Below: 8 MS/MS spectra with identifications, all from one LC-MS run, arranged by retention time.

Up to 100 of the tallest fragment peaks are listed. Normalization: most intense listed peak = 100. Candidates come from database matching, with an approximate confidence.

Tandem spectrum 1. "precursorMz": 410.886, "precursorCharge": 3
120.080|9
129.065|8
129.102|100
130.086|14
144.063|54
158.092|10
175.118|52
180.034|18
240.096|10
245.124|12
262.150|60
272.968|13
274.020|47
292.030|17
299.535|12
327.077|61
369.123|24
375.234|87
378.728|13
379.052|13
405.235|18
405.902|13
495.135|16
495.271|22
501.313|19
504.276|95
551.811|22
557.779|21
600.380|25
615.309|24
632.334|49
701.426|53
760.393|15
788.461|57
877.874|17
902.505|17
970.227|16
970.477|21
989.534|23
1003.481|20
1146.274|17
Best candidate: VKNEQQEISR - near certain
Share of listed intensity explained: 37%
Cleavages seen: 7 of 9
Residues the ladder does not order: V1-K2, N3-E4
Peak assignments: 175.12 is y1, 262.15 is y2, 375.23 is y3, 504.28 is y4, 632.33 is y5, 760.39 is y6, 1003.48 is y8, 158.09 is y1-17, 245.12 is y2-17, 615.31 is y5-17, 557.78 is y9-17^2

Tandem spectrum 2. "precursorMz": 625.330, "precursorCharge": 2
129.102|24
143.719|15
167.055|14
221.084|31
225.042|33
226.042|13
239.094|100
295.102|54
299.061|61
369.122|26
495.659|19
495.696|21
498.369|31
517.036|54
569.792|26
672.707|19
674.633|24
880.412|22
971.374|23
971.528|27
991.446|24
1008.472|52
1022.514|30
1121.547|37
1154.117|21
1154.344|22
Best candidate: KLQQYQDQAK - very likely
Share of listed intensity explained: 19%
Cleavages seen: 3 of 9
Residues the ladder does not order: Q4-K10
Peak assignments: 880.41 is y7, 1008.47 is y8, 1121.55 is y9, 129.10 is y1-18, 991.45 is y8-17

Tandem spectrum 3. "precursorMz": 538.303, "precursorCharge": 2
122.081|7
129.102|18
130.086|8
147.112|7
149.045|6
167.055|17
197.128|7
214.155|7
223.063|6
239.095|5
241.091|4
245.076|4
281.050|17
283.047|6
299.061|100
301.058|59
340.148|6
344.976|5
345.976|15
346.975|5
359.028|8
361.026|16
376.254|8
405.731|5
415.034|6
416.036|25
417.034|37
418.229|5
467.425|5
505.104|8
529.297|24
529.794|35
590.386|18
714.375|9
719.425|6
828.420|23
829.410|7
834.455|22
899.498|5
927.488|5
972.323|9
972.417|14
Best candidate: QLDETLTKK - very likely
Share of listed intensity explained: 26%
Cleavages seen: 5 of 8
Residues the ladder does not order: Q1-L2, T5-L6, T7-K8
Peak assignments: 147.11 is y1, 376.25 is y3, 590.39 is y5, 719.43 is y6, 834.46 is y7, 129.10 is y1-18, 130.09 is y1-17, 340.15 is b3-17, 214.16 is a2, 529.30 is prec-18^2, 529.79 is prec-17^2

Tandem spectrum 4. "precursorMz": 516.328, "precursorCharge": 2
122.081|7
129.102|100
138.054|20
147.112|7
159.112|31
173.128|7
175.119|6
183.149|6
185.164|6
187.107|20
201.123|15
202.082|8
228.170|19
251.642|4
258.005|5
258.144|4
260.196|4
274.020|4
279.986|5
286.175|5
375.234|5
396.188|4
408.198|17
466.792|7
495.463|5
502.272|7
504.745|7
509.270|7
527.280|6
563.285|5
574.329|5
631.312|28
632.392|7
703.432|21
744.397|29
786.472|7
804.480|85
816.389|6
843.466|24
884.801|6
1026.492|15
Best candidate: VKTAASTILK - very likely
Share of listed intensity explained: 44%
Cleavages seen: 6 of 9
Residues the ladder does not order: A5-I8
Peak assignments: 147.11 is y1, 260.20 is y2, 632.39 is y6, 703.43 is y7, 804.48 is y8, 466.79 is y9^2, 228.17 is b2, 129.10 is y1-18, 786.47 is y8-18

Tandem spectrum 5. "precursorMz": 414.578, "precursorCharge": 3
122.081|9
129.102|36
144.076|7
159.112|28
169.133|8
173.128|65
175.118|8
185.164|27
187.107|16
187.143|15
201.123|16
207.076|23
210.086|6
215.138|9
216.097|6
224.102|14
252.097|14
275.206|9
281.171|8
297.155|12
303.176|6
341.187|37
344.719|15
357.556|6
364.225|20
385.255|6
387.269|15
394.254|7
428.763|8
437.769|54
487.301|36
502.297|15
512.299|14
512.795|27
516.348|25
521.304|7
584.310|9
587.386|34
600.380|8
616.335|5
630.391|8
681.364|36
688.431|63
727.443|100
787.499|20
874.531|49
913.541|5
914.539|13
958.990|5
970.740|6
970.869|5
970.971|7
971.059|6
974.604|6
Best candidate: NGPVSVTALQKK - near certain
Share of listed intensity explained: 38%
Cleavages seen: 8 of 11
Residues the ladder does not order: N1-G2, L9-Q10
Peak assignments: 275.21 is y2, 516.35 is y4, 587.39 is y5, 688.43 is y6, 344.72 is y6^2, 787.50 is y7, 394.25 is y7^2, 874.53 is y8, 437.77 is y8^2, 487.30 is y9^2, 357.56 is y10^3, 129.10 is y1-18, 385.26 is y3-18, 428.76 is y8-18^2, 252.10 is b3-17, 144.08 is a2

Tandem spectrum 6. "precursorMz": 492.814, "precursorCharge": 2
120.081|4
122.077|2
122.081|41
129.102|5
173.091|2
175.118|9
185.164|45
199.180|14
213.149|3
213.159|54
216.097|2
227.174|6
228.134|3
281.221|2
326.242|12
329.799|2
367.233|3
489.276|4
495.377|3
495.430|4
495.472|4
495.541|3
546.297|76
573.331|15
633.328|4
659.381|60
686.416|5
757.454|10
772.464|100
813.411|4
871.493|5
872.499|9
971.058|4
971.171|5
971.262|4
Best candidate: VILLGSQVR - very likely
Share of listed intensity explained: 72%
Cleavages seen: 5 of 8
Residues the ladder does not order: V1-I2, S6-V8
Peak assignments: 175.12 is y1, 489.28 is y4, 546.30 is y5, 659.38 is y6, 772.46 is y7, 213.16 is b2, 326.24 is b3, 185.16 is a2, 199.18 is int. IL-28, 216.10 is int. SQ, 227.17 is int. IL
Likely co-fragmented peptide: INAILEGVR (2+), giving 228.13 is b2, 573.33 is y5, 686.42 is y6, 757.45 is y7, 871.49 is y8

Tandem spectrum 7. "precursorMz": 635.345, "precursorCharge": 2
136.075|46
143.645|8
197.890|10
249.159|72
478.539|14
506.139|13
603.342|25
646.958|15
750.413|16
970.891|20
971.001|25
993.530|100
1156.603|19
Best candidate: IYGSVFSQLQK - very likely
Share of listed intensity explained: 72%
Cleavages seen: 4 of 10
Residues the ladder does not order: G3-V5, S7-K11
Peak assignments: 603.34 is y5, 750.41 is y6, 993.53 is y9, 1156.60 is y10, 249.16 is a2, 136.08 is imm. Y

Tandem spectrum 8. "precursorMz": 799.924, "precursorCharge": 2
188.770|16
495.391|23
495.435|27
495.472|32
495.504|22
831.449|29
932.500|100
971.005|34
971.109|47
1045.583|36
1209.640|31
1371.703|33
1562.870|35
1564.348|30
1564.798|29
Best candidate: NIYYITGDNLTALK - very likely
Share of listed intensity explained: 38%
Cleavages seen: 4 of 13
Residues the ladder does not order: N1-I2, G7-K14
Peak assignments: 831.45 is y8, 932.50 is y9, 1045.58 is y10, 1371.70 is y12

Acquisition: The analysed material came from Spironucleus salmonicida. Experimental condition: extract: native anti-HA co-immunoprecipitation eluate. Digestion enzyme: trypsin. The experiment used Orbitrap Fusion Lumos as its mass spectrometer.